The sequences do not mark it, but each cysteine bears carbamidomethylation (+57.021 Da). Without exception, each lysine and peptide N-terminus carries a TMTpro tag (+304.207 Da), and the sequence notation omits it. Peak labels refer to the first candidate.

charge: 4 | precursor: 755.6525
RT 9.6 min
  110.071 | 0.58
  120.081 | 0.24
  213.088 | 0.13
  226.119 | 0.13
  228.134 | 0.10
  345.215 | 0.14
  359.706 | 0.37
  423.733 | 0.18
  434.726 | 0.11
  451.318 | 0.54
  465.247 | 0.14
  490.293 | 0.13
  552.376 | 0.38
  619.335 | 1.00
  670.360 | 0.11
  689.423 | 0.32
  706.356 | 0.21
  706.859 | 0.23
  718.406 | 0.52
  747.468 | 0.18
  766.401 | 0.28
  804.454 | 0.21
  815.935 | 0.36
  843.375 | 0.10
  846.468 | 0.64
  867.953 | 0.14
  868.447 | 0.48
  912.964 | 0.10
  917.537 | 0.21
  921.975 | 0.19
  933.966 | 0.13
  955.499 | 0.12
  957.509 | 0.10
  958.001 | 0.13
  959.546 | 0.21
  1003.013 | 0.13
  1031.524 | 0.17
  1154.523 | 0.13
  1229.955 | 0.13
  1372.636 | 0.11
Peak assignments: none made
What it could be: no reliable match

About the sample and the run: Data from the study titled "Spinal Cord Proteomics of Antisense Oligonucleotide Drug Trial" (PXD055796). The sample was sourced from Homo sapiens. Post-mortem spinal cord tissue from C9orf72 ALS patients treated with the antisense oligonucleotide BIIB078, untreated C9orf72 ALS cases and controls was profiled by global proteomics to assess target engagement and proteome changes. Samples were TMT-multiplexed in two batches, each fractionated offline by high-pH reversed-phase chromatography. Conditions of this sample: run type: fraction series; material: spinal cord tissue; extract: high-pH reversed-phase peptide fraction; fraction: 87. Enzyme: trypsin. Acquired on Orbitrap Astral with HCD.